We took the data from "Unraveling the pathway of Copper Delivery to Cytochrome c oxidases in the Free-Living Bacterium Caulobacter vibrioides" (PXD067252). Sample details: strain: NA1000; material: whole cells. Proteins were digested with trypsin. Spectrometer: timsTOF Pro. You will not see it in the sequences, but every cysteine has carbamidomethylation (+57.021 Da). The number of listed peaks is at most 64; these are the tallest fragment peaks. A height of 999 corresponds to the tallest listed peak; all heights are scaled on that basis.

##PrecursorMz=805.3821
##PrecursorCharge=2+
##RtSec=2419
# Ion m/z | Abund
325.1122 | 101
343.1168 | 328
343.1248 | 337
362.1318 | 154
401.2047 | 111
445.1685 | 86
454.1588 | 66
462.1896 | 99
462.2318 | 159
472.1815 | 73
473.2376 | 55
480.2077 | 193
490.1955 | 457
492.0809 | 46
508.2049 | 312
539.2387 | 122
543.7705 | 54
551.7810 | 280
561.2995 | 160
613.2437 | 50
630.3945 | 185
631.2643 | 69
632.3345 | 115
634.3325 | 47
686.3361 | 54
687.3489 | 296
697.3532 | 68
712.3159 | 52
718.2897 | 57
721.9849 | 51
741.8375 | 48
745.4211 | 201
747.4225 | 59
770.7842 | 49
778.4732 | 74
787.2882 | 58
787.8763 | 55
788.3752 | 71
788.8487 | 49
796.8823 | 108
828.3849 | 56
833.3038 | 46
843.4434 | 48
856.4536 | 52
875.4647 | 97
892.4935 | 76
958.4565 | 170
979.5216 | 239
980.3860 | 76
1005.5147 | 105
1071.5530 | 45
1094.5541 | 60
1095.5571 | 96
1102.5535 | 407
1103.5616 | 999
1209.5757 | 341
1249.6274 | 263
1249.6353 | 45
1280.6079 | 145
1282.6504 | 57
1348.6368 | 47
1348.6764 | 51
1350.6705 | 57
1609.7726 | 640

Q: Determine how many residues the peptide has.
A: Peptide length = 14 residues.

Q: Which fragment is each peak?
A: {"630.39": "y5", "892.49": "y7 +DF", "979.52": "y8 +S", "1094.55": "y9 +D", "1209.58": "y10 +D", "1280.61": "y11 +A", "697.35": "y12 2+ +L", "401.20": "b4", "631.26": "b6 +DD", "718.29": "b7 +S", "980.39": "b9 +DF", "875.46": "y7-NH3", "613.24": "b6-H2O", "796.88": "precursor-NH3 2+", "1609.77": "precursor"}

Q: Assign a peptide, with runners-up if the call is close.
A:
1) TDLADDSDFQTLLR (prob. 0.85)
2) other (prob. 0.15)
Likely also present: DGSTFPMELAVGETR (2+), giving y4 462.23, b5 508.20, y5 561.30, y6 632.33, y7 745.42, y10 1102.55, y11 1249.63, y12 1350.67